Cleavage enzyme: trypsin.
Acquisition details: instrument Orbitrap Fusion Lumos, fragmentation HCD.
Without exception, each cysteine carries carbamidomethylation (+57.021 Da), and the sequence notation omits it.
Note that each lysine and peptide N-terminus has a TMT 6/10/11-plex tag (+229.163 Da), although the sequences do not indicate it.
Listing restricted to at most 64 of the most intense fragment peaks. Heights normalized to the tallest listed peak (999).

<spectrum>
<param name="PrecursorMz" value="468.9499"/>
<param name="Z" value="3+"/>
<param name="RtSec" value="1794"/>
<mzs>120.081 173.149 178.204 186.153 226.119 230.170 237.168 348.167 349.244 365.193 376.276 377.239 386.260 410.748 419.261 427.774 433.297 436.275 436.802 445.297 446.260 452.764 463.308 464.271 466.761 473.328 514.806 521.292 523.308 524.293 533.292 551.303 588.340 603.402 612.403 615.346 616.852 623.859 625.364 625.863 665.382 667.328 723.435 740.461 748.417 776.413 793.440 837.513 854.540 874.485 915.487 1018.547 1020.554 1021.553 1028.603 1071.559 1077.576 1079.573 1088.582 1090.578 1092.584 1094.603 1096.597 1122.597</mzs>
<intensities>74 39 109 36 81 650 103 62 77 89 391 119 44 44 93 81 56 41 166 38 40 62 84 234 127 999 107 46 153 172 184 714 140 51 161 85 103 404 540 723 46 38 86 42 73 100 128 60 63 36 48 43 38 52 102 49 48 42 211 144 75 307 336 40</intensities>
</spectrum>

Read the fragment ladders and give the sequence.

Precursor m/z 468.9499, charge 3+, neutral mass 1403.828 Da.

y ladder (C-terminus first), start = water + proton (19.018):
y1 376.276: +357.258 = K(+229.16)
y2 473.328: +97.052 = P
y ion 854.540: +381.212 = a stretch of undetermined residues
y ion 1028.603: +174.063 = a gap consistent with S + S
From: last y ion; to: whole peptide (MH+); difference: 376.23 = F with the terminal +229.16

Take a proton (1.007) as the start and read the b series from the N-terminus:
b1 377.239: +376.232 = F with the terminal +229.16
b2 464.271: +87.032 = S
b3 551.303: +87.032 = S
b5 776.413: +225.110 = a mass that would fit P + Q
From the final b ion to the whole peptide (MH+ minus water): 610.41 = a stretch of undetermined residues

From b 776.413, y 473.328 and the neutral mass: 156.10 = R

That gives FSS(225.110 Da)RPK; these steps do not settle the rest.

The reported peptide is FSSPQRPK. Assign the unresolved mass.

225.110 Da is PQ, whose residues add up to 225.111.
The peptide's calculated mass is 1403.829 Da.

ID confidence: secure, 99%
Ions assigned: 120.08 Imm-F; 226.12 internal-PQ; 230.17 intact tag; 237.17 y2^2; 349.24 a1; 376.28 y1; 377.24 b1; 419.26 y5-NH3^2; 427.77 y5^2; 436.28 a2; 446.26 b2-H2O; 464.27 b2; 466.76 b6^2; 473.33 y2; 514.81 y7^2; 523.31 a3; 533.29 b3-H2O; 551.30 b3; 612.40 y3-NH3; 740.46 y4-NH3; 748.42 a5; 776.41 b5; 837.51 y5-NH3; 854.54 y5; 915.49 b6-NH3; 1028.60 y7